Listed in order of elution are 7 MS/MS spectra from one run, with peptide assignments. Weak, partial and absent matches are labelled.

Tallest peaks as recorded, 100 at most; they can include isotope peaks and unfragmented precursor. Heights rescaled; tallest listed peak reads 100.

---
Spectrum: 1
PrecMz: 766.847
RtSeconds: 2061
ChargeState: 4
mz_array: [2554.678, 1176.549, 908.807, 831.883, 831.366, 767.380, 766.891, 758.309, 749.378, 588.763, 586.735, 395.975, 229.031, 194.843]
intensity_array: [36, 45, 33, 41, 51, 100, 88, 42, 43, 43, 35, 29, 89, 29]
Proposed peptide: KM[+15.9949]EFHDQQELTPSTAEPSDQKEKESE, probability 60%
Ions assigned: {"749.378": "y(6)", "1176.549": "y(10)", "588.763": "y(10)++", "831.366": "y(15)++", "586.735": "b(9)-NH3++"}

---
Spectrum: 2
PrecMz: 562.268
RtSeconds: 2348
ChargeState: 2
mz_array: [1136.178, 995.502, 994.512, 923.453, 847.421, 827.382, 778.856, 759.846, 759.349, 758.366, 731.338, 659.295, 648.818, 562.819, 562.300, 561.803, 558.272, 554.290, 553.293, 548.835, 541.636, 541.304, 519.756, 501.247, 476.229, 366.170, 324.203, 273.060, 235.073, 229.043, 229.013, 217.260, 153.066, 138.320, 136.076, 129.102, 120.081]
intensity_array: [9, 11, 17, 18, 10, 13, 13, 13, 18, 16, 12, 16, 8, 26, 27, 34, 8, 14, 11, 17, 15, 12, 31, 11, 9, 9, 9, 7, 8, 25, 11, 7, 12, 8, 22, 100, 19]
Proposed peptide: KDEQSAVSM[+15.9949]L, probability 60%
Ions assigned: {"366.170": "y(3)", "659.295": "b(6)", "758.366": "b(7)", "827.382": "b(8)-H2O"}

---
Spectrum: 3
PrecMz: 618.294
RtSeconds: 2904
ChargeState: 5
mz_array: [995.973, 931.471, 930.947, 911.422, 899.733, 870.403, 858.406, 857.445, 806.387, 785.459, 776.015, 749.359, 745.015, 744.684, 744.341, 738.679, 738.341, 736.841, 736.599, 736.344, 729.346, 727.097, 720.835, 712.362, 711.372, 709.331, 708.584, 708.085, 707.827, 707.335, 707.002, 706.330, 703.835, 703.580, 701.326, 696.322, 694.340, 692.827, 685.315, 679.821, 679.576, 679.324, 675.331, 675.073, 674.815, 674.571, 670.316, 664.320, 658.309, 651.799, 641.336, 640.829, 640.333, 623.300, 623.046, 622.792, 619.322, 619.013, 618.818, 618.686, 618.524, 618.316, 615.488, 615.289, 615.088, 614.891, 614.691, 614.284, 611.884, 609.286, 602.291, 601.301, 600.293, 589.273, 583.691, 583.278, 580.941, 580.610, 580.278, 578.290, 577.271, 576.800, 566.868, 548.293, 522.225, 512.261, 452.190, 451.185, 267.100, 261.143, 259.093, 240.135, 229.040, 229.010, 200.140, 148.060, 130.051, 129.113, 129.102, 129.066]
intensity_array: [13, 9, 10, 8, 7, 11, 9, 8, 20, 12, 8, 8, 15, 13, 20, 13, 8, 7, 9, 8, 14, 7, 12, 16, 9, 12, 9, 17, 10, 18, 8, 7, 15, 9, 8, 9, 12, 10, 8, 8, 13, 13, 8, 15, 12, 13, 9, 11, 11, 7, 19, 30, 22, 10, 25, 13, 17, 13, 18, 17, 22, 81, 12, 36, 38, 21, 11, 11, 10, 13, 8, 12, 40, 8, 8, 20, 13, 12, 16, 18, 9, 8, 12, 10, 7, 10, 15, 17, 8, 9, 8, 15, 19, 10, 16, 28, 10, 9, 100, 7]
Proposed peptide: KQVEDEKNSFREQLEEEEEAKHNLE, probability 90%
Elemental formula: C129H203N37O51; Theoretical neutral mass: 3086.4429 Da; Bond coverage: 11 of 24; Protein: Myosin-9 (MYH9, P35579); Taxon: Homo sapiens
Ions assigned: {"148.060": "y(1)", "261.143": "y(2)", "640.333": "y(5)", "711.372": "y(6)", "614.284": "y(10)++", "706.330": "y(17)+++", "744.341": "y(18)+++", "911.422": "y(22)+++", "600.293": "b(5)", "729.346": "b(6)", "857.445": "b(7)", "930.947": "b(15)++", "707.002": "b(17)+++", "130.051": "y(1)-H2O", "694.340": "y(6)-NH3", "240.135": "b(2)-NH3", "583.278": "b(5)-NH3", "614.691": "precursor-H2O^5", "614.891": "precursor-NH3^5", "129.113": "imm. R", "601.301": "b(5) 13C", "615.088": "precursor-NH3^5 13C", "615.289": "precursor-NH3^5 13C2", "615.488": "precursor-NH3^5 13C3", "707.335": "b(17)+++ 13C"}

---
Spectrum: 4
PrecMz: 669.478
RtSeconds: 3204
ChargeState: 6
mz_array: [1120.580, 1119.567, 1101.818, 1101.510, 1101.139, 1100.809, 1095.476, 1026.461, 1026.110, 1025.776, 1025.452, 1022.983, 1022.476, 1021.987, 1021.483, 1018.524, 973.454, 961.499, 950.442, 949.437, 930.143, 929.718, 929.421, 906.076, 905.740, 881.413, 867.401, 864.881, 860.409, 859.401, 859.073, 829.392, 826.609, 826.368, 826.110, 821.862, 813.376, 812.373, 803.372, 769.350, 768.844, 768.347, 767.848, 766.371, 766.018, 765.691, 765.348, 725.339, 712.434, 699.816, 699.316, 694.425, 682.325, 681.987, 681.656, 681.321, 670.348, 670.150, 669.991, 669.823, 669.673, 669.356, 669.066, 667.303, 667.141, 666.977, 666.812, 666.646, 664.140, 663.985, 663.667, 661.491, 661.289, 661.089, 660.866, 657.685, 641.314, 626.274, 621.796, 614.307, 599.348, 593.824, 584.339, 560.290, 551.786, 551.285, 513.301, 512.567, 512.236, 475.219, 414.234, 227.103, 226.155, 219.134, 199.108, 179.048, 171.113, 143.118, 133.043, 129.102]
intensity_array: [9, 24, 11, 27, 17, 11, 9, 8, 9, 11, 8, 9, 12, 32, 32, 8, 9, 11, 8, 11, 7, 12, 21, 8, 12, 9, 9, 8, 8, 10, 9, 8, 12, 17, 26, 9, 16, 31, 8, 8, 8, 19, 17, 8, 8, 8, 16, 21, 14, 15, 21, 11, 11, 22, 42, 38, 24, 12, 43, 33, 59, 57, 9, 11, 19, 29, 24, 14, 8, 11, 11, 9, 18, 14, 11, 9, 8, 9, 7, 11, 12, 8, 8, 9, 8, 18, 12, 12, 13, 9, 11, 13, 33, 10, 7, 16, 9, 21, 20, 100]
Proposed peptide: KAVGDKLPEC[+57.0215]EADDGC[+57.0215]PKPPEIAHGYVEHSVRYQC[+57.0215], probability 99%
Elemental formula: C171H263N49O57S3; Theoretical neutral mass: 4010.8350 Da; Bond coverage: 14 of 34; Protein: Haptoglobin (HP, P00738); Taxon: Homo sapiens
Ions assigned: {"179.048": "y(1)", "626.274": "y(4)", "725.339": "y(5)", "812.373": "y(6)", "949.437": "y(7)", "475.219": "y(7)++", "699.316": "y(11)++", "767.848": "y(12)++", "512.236": "y(12)+++", "803.372": "y(13)++", "1021.483": "y(17)++", "681.321": "y(17)+++", "1025.452": "y(26)+++", "1100.809": "y(28)+++", "599.348": "b(6)", "712.434": "b(7)", "614.307": "b(11)++", "765.348": "b(21)+++", "694.425": "b(7)-H2O", "641.314": "b(12)-NH3++", "666.646": "precursor-NH3^6", "414.234": "int GDKL", "133.043": "imm. C(cam)", "512.567": "y(12)+++ 13C", "666.812": "precursor-NH3^6 13C", "666.977": "precursor-NH3^6 13C2", "667.141": "precursor-NH3^6 13C3", "681.656": "y(17)+++ 13C", "681.987": "y(17)+++ 13C2", "682.325": "y(17)+++ 13C3", "699.816": "y(11)++ 13C", "768.347": "y(12)++ 13C", "768.844": "y(12)++ 13C2", "769.350": "y(12)++ 13C3", "813.376": "y(6) 13C", "950.442": "y(7) 13C", "1021.987": "y(17)++ 13C", "1101.139": "y(28)+++ 13C"}

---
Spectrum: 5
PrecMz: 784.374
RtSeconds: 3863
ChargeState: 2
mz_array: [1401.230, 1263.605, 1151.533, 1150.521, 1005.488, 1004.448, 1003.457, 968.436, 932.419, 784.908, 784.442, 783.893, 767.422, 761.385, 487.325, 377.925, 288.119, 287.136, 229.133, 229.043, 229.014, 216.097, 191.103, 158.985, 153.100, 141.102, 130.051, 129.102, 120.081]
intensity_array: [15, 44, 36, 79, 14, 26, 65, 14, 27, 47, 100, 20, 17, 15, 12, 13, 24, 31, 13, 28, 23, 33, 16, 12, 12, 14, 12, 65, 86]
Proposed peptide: KTAC[+57.0215]NVEEAFINTA, probability 90%
Elemental formula: C66H106N18O24S; Theoretical neutral mass: 1566.7348 Da; Bond coverage: 5 of 13; Protein: Ras-related protein Rab-2B (RAB2B, Q8WUD1); Taxon: Homo sapiens
Ions assigned: {"191.103": "y(2)", "932.419": "b(8)", "1003.457": "b(9)", "1150.521": "b(10)", "1263.605": "b(11)", "287.136": "y(3)-H2O", "288.119": "y(3)-NH3", "216.097": "int NT", "120.081": "imm. F", "1151.533": "b(10) 13C"}

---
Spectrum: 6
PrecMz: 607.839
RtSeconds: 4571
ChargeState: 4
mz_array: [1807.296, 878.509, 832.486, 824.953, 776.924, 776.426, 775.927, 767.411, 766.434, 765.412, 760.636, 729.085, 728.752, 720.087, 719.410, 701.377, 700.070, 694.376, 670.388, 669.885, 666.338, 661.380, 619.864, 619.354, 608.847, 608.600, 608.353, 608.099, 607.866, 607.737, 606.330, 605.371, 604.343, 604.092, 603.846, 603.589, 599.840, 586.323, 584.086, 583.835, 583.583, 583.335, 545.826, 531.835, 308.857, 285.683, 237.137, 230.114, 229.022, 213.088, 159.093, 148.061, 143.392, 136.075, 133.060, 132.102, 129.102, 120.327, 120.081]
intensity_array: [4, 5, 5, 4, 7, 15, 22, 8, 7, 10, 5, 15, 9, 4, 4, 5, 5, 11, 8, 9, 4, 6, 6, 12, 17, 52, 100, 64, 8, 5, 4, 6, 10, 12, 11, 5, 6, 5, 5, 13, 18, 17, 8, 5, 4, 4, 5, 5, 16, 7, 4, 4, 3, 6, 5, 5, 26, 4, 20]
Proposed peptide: KNIHGIRTGLFTPDLAFEATVK, probability 90%
Elemental formula: C111H178N30O31; Theoretical neutral mass: 2427.3274 Da; Bond coverage: 7 of 21; Protein: Isoform 2 of Dynamin-1 (DNM1, Q05193-2); Taxon: Homo sapiens
Ions assigned: {"694.376": "y(6)", "765.412": "y(7)", "878.509": "y(8)", "767.411": "y(21)+++", "545.826": "b(10)++", "619.354": "b(11)++", "669.885": "b(12)++", "775.927": "b(14)++", "129.102": "y(1)-H2O", "661.380": "b(12)-NH3++", "603.589": "precursor-NH3++++", "120.081": "imm. F", "670.388": "b(12)++ 13C", "776.426": "b(14)++ 13C", "776.924": "b(14)++ 13C2"}

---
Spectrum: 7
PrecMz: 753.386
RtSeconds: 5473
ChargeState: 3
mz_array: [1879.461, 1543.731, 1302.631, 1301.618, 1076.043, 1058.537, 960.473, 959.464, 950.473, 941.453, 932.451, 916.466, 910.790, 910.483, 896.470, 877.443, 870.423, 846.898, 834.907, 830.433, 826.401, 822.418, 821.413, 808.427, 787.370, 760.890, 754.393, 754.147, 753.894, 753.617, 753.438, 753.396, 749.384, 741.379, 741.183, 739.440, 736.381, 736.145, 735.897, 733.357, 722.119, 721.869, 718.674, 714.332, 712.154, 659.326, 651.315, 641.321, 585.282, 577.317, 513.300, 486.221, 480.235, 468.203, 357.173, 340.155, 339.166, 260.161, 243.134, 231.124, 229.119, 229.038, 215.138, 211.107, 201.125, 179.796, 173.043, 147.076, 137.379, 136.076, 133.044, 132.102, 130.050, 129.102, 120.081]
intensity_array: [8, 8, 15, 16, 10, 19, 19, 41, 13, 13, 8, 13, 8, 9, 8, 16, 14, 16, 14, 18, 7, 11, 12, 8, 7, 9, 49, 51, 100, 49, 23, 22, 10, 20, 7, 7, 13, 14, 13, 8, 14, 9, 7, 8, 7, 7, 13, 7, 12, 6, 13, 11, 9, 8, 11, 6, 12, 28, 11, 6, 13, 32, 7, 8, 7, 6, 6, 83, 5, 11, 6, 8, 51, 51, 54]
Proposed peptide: KEAALTSEEVGADLEQVEVLQ, probability 90%
Elemental formula: C96H160N24O38; Theoretical neutral mass: 2257.1325 Da; Bond coverage: 9 of 20; Protein: Spectrin alpha chain, non-erythrocytic 1 (SPTAN1, Q13813); Taxon: Homo sapiens
Ions assigned: {"147.076": "y(1)", "260.161": "y(2)", "513.300": "b(5)", "830.433": "b(8)", "959.464": "b(9)", "480.235": "b(9)++", "1058.537": "b(10)", "1301.618": "b(13)", "651.315": "b(13)++", "1543.731": "b(15)", "950.473": "b(18)++", "130.050": "y(1)-NH3", "243.134": "y(2)-NH3", "941.453": "b(9)-H2O", "585.282": "b(12)-NH3++", "877.443": "b(17)-NH3++", "339.166": "int EQV-H2O", "357.173": "int EQV", "486.221": "int DLEQ", "960.473": "b(9) 13C", "1302.631": "b(13) 13C"}

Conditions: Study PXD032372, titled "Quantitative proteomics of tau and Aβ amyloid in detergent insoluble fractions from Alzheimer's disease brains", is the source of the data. The sample is from Homo sapiens. The sample: material: frontal cortex; clinical group: Alzheimer's disease. Enzymatic digestion was performed using Lys-N. Measured on Orbitrap Eclipse (HCD).